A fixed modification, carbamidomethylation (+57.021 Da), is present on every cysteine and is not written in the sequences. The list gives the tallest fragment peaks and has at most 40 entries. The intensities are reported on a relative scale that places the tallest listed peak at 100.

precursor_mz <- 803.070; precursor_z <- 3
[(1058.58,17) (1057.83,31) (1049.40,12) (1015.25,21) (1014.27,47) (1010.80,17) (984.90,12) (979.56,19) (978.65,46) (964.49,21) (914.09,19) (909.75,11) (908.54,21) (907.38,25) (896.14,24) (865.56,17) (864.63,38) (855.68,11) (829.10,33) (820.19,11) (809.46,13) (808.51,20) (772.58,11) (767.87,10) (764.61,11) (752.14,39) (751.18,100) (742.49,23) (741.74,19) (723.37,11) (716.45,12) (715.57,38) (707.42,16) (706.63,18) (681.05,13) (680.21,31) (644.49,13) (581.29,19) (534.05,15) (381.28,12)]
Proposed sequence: RLTSLNCDPTEAAAVGAVEASFK [probable, 90%]
Formula: C102H167N29O36S | Organism: Gallus gallus | Stretches of unproven order: R1-E11, E19-A20, F22-K23
Marked peaks:
mz,ion
381.28,y3
581.29,y5
644.49,b11²⁺
680.21,y6 or b12²⁺
715.57,b13²⁺
751.18,b14²⁺ or y7
808.51,y8
809.46,y8 isotope
829.10,b16²⁺
864.63,b17²⁺
907.38,y9
914.09,b18²⁺
978.65,y10 or b19²⁺
1014.27,b20²⁺
1057.83,b21²⁺

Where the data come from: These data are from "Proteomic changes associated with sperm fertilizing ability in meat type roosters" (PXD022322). Sample organism: Gallus gallus. Experimental condition: material: spermatozoa. Enzymatic digestion was performed using trypsin. Which instrument? LTQ Orbitrap Velos. Low-resolution MS/MS; allow 0.5 m/z on fragment masses.